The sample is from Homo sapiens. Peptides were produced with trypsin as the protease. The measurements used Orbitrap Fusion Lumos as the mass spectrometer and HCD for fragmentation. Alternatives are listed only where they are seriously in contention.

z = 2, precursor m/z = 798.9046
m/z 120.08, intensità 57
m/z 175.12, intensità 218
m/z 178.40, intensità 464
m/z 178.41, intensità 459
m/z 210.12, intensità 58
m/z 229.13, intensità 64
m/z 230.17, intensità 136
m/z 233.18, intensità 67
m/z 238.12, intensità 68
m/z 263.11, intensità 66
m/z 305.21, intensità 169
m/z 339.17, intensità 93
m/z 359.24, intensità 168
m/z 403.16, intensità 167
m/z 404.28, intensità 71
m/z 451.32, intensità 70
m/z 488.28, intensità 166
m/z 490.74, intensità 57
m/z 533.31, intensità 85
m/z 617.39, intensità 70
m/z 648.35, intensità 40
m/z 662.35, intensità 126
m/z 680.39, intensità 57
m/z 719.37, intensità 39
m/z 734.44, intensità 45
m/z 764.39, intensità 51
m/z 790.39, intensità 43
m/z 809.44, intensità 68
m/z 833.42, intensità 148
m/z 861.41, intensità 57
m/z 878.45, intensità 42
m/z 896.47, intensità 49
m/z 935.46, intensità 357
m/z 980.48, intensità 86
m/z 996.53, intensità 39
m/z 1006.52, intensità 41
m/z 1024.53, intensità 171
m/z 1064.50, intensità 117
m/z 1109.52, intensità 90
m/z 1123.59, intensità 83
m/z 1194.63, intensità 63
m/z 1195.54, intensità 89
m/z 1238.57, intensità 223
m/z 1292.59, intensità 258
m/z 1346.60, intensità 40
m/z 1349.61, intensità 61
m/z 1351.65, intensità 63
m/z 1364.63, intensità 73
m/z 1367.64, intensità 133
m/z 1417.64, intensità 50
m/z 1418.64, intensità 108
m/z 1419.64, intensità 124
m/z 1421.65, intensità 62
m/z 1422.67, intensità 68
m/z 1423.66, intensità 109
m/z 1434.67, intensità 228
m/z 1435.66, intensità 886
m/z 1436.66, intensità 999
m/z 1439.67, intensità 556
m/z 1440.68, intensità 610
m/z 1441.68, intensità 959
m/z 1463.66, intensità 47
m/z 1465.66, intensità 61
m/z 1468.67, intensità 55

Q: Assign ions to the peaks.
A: 175.12 (y1 +R), 359.24 (y3 +IA), 488.28 (y4 +E), 764.39 (y6 +FE), 935.46 (y8 +GN), 1064.50 (y9 +E), 1195.54 (y10 +M), 533.31 (b2 +[+304.2071]-PM), 662.35 (b3 +E), 719.37 (b4 +G), 833.42 (b5 +N), 980.48 (b6 +F), 1109.52 (b7 +E), 1238.57 (b8 +E), 1351.65 (b9 +I), 229.13 (y2-NH3), 861.41 (y7-NH3), 790.39 (precursor-NH3²⁺), 120.08 (imm. F), 305.21 (cleaved tag)

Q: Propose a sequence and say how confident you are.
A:
* [+304.2071]-PMEGNFEEIAR - 99%

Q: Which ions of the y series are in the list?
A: y1, y3, y4, y6, y8, y9 and y10.